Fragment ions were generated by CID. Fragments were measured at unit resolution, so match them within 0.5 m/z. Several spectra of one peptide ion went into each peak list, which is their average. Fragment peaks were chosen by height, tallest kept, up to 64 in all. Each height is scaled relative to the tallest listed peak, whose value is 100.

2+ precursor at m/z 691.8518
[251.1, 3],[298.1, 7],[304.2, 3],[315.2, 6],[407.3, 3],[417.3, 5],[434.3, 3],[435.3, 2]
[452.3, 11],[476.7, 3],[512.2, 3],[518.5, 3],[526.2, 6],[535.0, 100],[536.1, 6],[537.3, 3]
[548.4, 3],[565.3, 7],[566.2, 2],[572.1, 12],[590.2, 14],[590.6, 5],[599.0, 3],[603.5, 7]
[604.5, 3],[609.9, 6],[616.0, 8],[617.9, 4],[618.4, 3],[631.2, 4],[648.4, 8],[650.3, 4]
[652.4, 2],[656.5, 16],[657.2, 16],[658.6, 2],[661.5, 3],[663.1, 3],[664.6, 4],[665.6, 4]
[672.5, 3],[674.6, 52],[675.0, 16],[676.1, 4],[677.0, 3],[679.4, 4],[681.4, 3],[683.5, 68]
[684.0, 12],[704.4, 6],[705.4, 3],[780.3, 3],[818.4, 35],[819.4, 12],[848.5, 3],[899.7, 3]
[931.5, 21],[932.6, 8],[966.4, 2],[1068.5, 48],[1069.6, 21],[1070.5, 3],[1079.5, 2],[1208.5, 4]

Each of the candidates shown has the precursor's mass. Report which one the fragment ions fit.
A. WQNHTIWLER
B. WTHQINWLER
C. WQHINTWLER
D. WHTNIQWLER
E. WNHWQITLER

C
Match counts for b and y ions: 13 for A, 10 for B, 18 for C, 10 for D and 9 for E.

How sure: firm, 99%
Annotation:
535.0 y8++
1068.5 y8
818.4 y6
931.5 y7
1069.6 y8 isotope
819.4 y6 isotope
452.3 b3
932.6 y7 isotope
298.1 b2-NH3
565.3 b4
704.4 y5
315.2 b2
417.3 y3
679.4 b5
434.3 b3-H2O
304.2 y2
548.4 b4-NH3
780.3 b6
705.4 y5 isotope
566.2 b4 isotope
966.4 b7
1079.5 b8